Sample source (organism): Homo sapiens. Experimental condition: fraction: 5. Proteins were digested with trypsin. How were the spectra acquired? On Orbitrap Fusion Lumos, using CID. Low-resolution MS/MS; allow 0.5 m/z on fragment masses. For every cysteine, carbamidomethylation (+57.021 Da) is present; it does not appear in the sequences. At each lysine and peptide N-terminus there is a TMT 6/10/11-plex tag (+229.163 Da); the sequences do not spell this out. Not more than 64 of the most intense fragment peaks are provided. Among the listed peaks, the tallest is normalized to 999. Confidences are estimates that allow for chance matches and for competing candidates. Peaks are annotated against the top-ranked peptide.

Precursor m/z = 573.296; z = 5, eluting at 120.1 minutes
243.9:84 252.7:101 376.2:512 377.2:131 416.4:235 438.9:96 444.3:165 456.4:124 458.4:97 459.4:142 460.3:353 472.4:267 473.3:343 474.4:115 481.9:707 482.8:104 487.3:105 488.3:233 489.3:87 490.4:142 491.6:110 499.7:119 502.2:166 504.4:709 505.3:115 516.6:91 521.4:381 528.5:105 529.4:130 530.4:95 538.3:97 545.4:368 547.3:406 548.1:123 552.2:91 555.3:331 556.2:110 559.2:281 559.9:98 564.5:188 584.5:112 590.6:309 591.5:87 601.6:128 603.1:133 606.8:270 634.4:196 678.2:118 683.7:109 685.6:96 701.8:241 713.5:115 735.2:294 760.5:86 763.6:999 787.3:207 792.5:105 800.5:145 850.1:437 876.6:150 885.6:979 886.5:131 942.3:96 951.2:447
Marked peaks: 376.2 -> y1 +K | 504.4 -> y2 +Q | 760.5 -> y5 +NAA | 416.4 -> y6++ +A | 481.9 -> y7++ +M | 547.3 -> y8++ +M | 456.4 -> b2 +IL | 584.5 -> b3 +Q | 713.5 -> b4 +E | 735.2 -> b10++ | 792.5 -> b11++ +D | 850.1 -> b12++ +D | 885.6 -> b13++ +A | 951.2 -> b14++ +M | 487.3 -> y2-NH3 | 876.6 -> b5 or b13-H2O++ | 377.2 -> y1 13C | 505.3 -> y2 13C
Match: ILQEYVEHQVDDAMMANAAQK (0.99)
Modifications: only the fixed ones | Formula: C118[13C]8H202N30[15N]2O39S2 | Calculated monoisotopic mass: 2861.4457 Da | Share of listed intensity explained: 40% | Backbone bonds with an ion: 12 of 20 | Organism: Homo sapiens | Observed mass: 2861.444 Da